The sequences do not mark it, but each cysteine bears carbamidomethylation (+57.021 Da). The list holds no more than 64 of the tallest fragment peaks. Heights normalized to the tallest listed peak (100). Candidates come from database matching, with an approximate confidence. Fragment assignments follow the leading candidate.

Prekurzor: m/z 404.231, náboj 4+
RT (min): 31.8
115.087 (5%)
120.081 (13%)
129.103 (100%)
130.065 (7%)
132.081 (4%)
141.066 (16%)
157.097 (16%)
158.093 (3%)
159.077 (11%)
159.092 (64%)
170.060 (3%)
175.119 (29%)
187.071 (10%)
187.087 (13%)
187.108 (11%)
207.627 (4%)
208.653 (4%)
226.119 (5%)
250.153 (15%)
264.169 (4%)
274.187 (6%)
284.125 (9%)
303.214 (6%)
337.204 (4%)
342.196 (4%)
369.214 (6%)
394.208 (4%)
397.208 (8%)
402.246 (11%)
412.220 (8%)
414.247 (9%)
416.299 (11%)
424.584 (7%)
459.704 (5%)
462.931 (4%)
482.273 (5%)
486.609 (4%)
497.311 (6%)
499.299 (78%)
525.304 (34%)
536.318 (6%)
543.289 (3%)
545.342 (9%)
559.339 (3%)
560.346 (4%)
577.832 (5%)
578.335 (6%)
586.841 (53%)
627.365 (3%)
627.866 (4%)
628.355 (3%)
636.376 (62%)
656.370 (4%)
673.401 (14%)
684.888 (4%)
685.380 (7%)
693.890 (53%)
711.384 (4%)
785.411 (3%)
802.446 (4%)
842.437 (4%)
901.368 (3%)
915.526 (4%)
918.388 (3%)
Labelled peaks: nothing assigned
First choice: none found

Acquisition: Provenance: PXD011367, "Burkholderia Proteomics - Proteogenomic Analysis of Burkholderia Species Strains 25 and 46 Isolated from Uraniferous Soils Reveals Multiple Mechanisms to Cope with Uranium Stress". Source species: Burkholderia sp. H5.7(2011). The sample: strain: SRS-46; genome: SAMN08567954; material: cells; treatment: untreated (no uranium); dose: 0 µM uranium; time: 1 day; medium: 4 M medium with 0.04% yeast extract. Protease for the digest: trypsin. MS instrument: Q Exactive.